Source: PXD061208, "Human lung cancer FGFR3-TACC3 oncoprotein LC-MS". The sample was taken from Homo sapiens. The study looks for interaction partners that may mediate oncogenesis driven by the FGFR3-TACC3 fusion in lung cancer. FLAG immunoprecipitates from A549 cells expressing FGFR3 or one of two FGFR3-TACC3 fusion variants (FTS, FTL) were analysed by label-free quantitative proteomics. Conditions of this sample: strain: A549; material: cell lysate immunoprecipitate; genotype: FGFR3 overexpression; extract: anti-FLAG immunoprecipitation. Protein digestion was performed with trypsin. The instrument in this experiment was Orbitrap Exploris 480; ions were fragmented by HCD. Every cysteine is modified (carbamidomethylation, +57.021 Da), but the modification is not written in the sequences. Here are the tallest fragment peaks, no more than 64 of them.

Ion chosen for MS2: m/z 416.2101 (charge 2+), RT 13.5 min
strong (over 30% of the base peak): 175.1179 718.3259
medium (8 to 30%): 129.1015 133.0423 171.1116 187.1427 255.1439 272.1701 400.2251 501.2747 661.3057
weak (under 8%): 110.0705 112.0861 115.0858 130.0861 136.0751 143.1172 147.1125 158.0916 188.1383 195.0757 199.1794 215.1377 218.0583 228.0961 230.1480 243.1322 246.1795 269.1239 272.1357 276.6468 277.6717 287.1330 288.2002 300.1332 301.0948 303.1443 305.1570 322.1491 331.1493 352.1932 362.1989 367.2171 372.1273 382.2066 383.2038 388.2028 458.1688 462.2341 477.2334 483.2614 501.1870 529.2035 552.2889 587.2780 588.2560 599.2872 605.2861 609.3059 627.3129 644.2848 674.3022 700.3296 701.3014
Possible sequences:
1. IGCTQPR | 99%
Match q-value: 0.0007 | Neutral mass: 830.406 Da
Assignments: 175.12 [y1]; 272.17 [y2]; 400.23 [y3]; 501.27 [y4]; 661.31 [y5]; 718.33 [y6]; 171.11 [b2]; 158.09 [y1-NH3]; 255.14 [y2-NH3]; 383.20 [y3-NH3]; 483.26 [y4-H2O]; 644.28 [y5-NH3]; 322.15 [y5-H2O^2]; 701.30 [y6-NH3]; 143.12 [a2]; 303.14 [a3]; 218.06 [int. GC]; 112.09 [Imm-R-NH3]; 133.04 [Imm-C(cam)]